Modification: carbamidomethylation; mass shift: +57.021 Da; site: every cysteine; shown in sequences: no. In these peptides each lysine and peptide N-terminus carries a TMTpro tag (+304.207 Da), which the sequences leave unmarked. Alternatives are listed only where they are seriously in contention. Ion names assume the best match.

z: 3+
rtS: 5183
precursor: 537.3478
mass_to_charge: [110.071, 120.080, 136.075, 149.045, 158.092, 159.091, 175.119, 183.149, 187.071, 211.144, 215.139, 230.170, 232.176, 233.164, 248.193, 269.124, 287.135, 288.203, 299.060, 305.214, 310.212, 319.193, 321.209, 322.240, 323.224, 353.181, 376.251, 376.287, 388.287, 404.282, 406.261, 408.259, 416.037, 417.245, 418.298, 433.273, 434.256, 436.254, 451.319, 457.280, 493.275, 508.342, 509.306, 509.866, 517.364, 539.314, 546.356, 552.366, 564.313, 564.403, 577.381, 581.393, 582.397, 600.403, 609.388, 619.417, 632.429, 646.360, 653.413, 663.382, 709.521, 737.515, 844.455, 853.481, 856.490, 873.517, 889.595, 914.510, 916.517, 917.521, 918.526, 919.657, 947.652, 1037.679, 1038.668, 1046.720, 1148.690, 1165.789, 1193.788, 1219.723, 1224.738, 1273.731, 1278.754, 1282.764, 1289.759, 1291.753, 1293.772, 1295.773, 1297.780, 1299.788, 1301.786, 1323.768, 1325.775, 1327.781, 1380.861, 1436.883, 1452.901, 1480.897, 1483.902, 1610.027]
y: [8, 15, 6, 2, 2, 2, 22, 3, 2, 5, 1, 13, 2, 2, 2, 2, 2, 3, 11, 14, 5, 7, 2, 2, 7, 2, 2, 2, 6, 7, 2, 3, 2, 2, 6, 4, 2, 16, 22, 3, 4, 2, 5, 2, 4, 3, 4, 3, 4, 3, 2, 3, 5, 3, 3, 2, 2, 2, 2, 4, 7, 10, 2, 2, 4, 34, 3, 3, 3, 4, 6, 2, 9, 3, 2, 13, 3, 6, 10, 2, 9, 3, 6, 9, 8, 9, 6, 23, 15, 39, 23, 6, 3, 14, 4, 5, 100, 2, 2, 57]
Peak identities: 175.119 is y1 | 417.245 is y3 | 564.313 is y4 | 663.382 is y5 | 873.517 is y7 | 737.515 is b1 | 947.652 is b3 | 1046.720 is b4 | 1193.788 is b5 | 158.092 is y1-NH3 | 287.135 is y2-NH3 | 646.360 is y5-NH3 | 856.490 is y7-NH3 | 709.521 is a1 | 919.657 is a3 | 1165.789 is a5 | 1610.027 is precursor | 120.080 is immonium F | 305.214 is tag ion
Call: KPLVFLER, probability 99%
PTMs: only the fixed ones
Share of listed intensity explained: 29%
Bond coverage: 5 of 7
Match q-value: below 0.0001
Protein: Coiled-coil domain-containing protein 97 (Ccdc97, Q9DBT3)
Position in protein: 103-110
Taxon: Mus musculus
Observed mass: 1609.022 Da
Residues whose order the peaks leave open: P2-L3, L6-E7

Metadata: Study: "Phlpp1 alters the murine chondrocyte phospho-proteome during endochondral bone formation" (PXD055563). This one is from Mus musculus. Sample details: material: chondrocytes; extract: total protein (unenriched); fraction: 09. Peptides were generated by digestion with trypsin. Acquisition instrument: Orbitrap Fusion Lumos.